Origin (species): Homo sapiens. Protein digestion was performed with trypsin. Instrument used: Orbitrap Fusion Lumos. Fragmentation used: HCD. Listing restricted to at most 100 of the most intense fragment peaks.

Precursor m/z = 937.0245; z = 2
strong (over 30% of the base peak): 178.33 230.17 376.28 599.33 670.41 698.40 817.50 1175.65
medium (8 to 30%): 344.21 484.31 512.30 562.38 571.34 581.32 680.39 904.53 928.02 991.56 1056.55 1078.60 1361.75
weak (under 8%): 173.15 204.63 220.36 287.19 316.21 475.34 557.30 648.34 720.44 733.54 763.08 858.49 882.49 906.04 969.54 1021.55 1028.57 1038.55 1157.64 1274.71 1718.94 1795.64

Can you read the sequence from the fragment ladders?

The precursor ion (m/z 937.0245, charge 2+) has a neutral mass of 1872.034 Da.

y-ion ladder, read starting at the C-terminus, from H2O plus a proton (19.018):
y1 376.28: +357.26 = K(+229.16)
y2 475.34: +99.06 = V
y3 562.38: +87.04 = S
y5 720.44: +158.06 = a gap, perhaps A + S, or G + T
y6 817.50: +97.06 = P
y7 904.53: +87.03 = S
y8 991.56: +87.03 = S
y9 1078.60: +87.04 = S
y10 1175.65: +97.05 = P
y11 1274.71: +99.06 = V
y12 1361.75: +87.04 = S
Subtract the last y ion from the whole peptide (MH+): 511.29 = a gap (residues unknown)

We read the b series from the N-terminus, starting from a proton (1.007):
b1 287.19: +286.18 = G with the terminal +229.16
b2 344.21: +57.02 = G
b4 512.30: +168.09 = a gap, perhaps A + P
b5 599.33: +87.03 = S
b6 698.40: +99.07 = V
b8 882.49: +184.09 = a gap, perhaps P + S
b10 1056.55: +174.06 = tentatively S + S

The steps fix (tmt)-GG{168.09}SVPSSSP{158.06}SVK(tmt), where a mass stands for residues that they leave open.

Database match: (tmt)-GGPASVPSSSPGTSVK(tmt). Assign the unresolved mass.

168.09 Da is PA, whose residues add up to 168.090.
158.06 Da is GT, whose residues add up to 158.069.
The whole peptide comes to 1872.036 Da, against 1872.034 measured.

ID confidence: 0.99
Ion assignments: 230.17 is cleaved tag; 287.19 is b1; 344.21 is b2; 376.28 is y1; 475.34 is y2; 484.31 is a4; 512.30 is b4; 562.38 is y3; 571.34 is a5; 581.32 is b5-18; 599.33 is b5; 670.41 is a6; 680.39 is b6-18; 698.40 is b6; 720.44 is y5; 817.50 is y6; 882.49 is b8; 904.53 is y7; 928.02 is parent-18^2; 991.56 is y8; 1038.55 is b10-18; 1056.55 is b10; 1078.60 is y9; 1157.64 is y10-18; 1175.65 is y10; 1274.71 is y11; 1361.75 is y12